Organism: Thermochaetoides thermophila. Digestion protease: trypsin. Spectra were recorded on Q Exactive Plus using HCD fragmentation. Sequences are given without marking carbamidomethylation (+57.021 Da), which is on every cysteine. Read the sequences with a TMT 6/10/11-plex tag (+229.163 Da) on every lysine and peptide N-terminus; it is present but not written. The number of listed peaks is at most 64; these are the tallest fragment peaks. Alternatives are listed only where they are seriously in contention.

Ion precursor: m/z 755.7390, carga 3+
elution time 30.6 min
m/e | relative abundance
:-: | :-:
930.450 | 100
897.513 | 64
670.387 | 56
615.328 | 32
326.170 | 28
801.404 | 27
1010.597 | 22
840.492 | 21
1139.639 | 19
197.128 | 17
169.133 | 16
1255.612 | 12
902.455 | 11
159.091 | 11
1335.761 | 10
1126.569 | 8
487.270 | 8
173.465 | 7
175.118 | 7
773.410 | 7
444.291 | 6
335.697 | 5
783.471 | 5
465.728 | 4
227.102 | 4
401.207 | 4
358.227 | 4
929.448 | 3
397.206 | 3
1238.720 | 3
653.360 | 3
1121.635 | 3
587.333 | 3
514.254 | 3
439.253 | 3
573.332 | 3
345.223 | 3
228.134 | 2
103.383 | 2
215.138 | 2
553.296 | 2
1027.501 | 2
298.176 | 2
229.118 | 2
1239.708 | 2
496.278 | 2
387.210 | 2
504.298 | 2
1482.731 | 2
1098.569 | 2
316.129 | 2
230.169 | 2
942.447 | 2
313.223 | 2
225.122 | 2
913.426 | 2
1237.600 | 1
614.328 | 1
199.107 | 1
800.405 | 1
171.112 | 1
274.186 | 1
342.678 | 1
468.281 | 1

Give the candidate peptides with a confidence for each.
* QEQWEPVELGGLPEVAVR	99%

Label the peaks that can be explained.
| m/z | ion |
|---|---|
| 159.091 | Imm-W |
| 169.133 | internal PV-28 |
| 171.112 | internal LG |
| 175.118 | y(1) |
| 197.128 | internal PV |
| 199.107 | internal EP-28 |
| 227.102 | internal EP |
| 228.134 | internal LGG |
| 229.118 | internal VE |
| 230.169 | tag ion |
| 274.186 | y(2) |
| 316.129 | internal WE |
| 326.170 | internal EPV |
| 335.697 | y(6)^2 |
| 345.223 | y(3) |
| 358.227 | b(1) |
| 397.206 | internal GLPE |
| 439.253 | internal PVEL |
| 444.291 | y(4) |
| 487.270 | b(2) |
| 496.278 | internal PVELG |
| 553.296 | internal PVELGG |
| 573.332 | y(5) |
| 587.333 | a(3) |
| 615.328 | b(3) |
| 653.360 | y(6)-17 |
| 670.387 | y(6) |
| 773.410 | a(4) |
| 783.471 | y(7) |
| 801.404 | b(4) |
| 840.492 | y(8) |
| 897.513 | y(9) |
| 902.455 | a(5) |
| 913.426 | b(5)-17 |
| 930.450 | b(5) |
| 1010.597 | y(10) |
| 1027.501 | b(6) |
| 1098.569 | a(7) |
| 1121.635 | y(11)-18 |
| 1126.569 | b(7) |
| 1139.639 | y(11) |
| 1237.600 | b(8)-18 |
| 1255.612 | b(8) |
| 1335.761 | y(13) |
| 1482.731 | b(11) |

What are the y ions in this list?
y1, y2, y3, y4, y5, y6, y7, y8, y9, y10, y11 and y13.

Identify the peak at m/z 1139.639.
That's y(11) at m/z 1139.639, in other words the last 11 residues (ELGGLPEVAVR), charge 1+.